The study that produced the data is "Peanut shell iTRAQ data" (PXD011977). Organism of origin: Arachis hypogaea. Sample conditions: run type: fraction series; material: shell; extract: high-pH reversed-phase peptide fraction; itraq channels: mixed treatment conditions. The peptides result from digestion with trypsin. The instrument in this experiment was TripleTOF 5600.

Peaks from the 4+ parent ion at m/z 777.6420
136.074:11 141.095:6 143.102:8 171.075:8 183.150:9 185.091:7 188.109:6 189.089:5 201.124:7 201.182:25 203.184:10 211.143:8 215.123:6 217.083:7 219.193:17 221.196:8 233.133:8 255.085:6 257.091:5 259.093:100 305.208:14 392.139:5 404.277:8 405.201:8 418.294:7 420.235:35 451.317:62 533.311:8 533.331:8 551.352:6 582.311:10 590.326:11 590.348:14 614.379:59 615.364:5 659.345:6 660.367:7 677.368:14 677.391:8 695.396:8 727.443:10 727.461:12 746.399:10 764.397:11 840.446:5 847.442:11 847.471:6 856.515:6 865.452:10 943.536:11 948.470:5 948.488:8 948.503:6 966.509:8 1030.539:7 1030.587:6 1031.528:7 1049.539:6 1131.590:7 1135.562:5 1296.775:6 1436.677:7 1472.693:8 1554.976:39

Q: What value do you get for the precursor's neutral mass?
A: By the relation M = (m/z − 1.00728) × 4, M is 3106.539 Da.

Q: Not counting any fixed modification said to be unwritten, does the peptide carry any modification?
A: Yes, specifically an iTRAQ 8-plex tag on the N-terminus and an iTRAQ 8-plex tag on K23.

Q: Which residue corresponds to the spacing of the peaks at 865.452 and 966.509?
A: Between the peaks lies a gap of 101.057, matching threonine (T), for which the residue mass is 101.048.

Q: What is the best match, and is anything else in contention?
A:
  (+304.21)-DLGSSTTTSGNFFEDLTSSELYK(+304.21)	almost certain, 99%

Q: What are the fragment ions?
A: Imm-Y at 136.074, b1 at 420.235, y1 at 451.317, b2 at 533.331, b3 at 590.348, y2 at 614.379, b4 at 677.368, y3 at 727.461, b5-H2O at 746.399, b5 at 764.397, b6-H2O at 847.442, y4 at 856.515, b6 at 865.452, y5 at 943.536, b7-H2O at 948.488, b7 at 966.509, y6 at 1030.587, b8-H2O at 1049.539, b12 at 1472.693

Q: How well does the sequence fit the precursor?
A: The computed m/z is 777.6434; the error is therefore -1.8 ppm.

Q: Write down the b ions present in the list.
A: b1, b2, b3, b4, b5, b6, b7 and b12.